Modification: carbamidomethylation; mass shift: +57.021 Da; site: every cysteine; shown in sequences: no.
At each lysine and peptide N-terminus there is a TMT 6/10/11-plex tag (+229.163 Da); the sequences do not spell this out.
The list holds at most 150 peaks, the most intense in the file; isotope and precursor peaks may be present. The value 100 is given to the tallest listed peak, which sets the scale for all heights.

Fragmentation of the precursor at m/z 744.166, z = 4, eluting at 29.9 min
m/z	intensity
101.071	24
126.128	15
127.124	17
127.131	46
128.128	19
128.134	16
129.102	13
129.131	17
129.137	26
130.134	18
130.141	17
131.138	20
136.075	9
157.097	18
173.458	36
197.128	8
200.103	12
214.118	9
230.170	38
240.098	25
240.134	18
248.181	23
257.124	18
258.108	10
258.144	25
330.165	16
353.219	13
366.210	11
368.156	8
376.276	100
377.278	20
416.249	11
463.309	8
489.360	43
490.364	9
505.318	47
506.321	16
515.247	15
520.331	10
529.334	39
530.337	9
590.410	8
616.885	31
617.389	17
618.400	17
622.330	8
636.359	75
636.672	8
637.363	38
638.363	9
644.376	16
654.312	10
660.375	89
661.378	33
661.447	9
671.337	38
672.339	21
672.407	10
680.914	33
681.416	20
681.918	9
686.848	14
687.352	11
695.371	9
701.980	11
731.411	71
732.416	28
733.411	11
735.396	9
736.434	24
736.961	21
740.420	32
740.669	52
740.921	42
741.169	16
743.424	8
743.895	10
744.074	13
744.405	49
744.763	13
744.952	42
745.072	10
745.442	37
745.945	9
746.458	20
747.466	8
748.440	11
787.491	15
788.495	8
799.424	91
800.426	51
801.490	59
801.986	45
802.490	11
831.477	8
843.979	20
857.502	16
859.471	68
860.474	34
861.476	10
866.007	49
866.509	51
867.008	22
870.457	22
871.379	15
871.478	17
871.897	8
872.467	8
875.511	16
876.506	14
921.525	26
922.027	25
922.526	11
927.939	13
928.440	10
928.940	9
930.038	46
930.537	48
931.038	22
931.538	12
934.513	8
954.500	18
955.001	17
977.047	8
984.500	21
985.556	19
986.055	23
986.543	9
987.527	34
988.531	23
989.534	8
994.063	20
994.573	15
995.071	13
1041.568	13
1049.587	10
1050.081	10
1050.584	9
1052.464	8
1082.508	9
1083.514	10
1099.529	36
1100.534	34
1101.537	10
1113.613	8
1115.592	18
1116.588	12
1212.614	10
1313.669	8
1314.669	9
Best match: WLMAQQQQELQQKEQELK, 99%
Mods: only the fixed ones; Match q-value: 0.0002; Source protein: Coiled-coil domain-containing protein 200 (CCDC200, A0A1B0GVQ3); Neutral mass: 2972.635 Da
Fragment assignments: 101.071: imm. Q, 126.128: tag reporter, 127.124: tag reporter, 127.131: tag reporter, 128.128: tag reporter, 128.134: tag reporter, 129.131: tag reporter, 129.137: tag reporter, 130.134: tag reporter, 130.141: tag reporter, 131.138: tag reporter, 200.103: int(AQ), 230.170: whole tag, 240.098: int(QE-H2O), 257.124: int(QQ), 258.108: int(QE), 376.276: y1, 377.278: y1 13C, 416.249: b1, 489.360: y2, 490.364: y2 13C, 529.334: b2, 530.337: b2 13C, 616.885: y6(2+), 617.389: y6(2+) 13C, 660.375: b3, 661.378: b3 13C, 672.407: y7-NH3(2+), 680.914: y7(2+), 681.416: y7(2+) 13C, 681.918: y7(2+) 13C2, 731.411: b4, 732.416: b4 13C, 736.434: y8-NH3(2+), 743.424: int(QQKE), 744.405: int(KEQE), 746.458: y4, 747.466: y4 13C, 801.490: y9(2+), 801.986: y9(2+) 13C, 802.490: y9(2+) 13C2, 831.477: a5, 857.502: y5-H2O, 859.471: b5, 860.474: b5 13C, 861.476: b5 13C2, 866.007: y10(2+), 866.509: y10(2+) 13C, 867.008: y10(2+) 13C2, 875.511: y5, 921.525: y11-NH3(2+), 922.027: y11-NH3(2+) 13C, 922.526: y11-NH3(2+) 13C2, 930.038: y11(2+), 930.537: y11(2+) 13C, 931.038: y11(2+) 13C2, 931.538: y11(2+) 13C3, 985.556: y12-NH3(2+), 986.055: y12-NH3(2+) 13C, 987.527: b6, 988.531: b6 13C, 989.534: b6 13C2, 994.063: y12(2+), 994.573: y12(2+) 13C, 995.071: y12(2+) 13C2, 1041.568: b13-NH3(2+), 1049.587: y13-NH3(2+), 1050.081: y13-NH3(2+) 13C, 1050.584: y13-NH3(2+) 13C2, 1113.613: y14-NH3(2+), 1115.592: b7, 1116.588: b7 13C

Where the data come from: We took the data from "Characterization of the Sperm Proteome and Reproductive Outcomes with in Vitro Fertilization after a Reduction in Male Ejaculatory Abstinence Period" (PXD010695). Sample species: Homo sapiens. Digest: trypsin. Fragmentation by HCD; spectra measured on Orbitrap Fusion.